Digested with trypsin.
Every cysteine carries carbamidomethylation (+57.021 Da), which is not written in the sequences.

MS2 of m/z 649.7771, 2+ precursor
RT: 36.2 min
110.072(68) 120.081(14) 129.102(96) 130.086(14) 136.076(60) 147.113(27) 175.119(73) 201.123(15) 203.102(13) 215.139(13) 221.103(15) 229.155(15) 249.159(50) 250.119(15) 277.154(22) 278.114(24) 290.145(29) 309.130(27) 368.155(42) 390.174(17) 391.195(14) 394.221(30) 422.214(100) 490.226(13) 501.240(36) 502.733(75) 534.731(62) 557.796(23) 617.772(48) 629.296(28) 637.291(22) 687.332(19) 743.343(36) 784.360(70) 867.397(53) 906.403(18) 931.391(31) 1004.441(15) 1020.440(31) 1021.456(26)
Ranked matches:
#1 TEHM(ox)FFDEAR (99%)
Molecular formula: C56H79N15O19S | Monoisotopic mass: 1297.5397 Da | Precursor mass error: -0.1 ppm | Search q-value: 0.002 | Precursor neutral mass: 1297.540 Da | Order not shown by the fragments: T1-E2, D7-A9
Peaks accounted for:
110.07: H immonium
120.08: F immonium
175.12: y1
203.10: a2
368.16: b3
490.23: y4
502.73: y8-CH4SO 2+
534.73: y8 2+
617.77: precursor-CH4SO 2+
637.29: y5
784.36: y6
867.40: y7-CH4SO
931.39: y7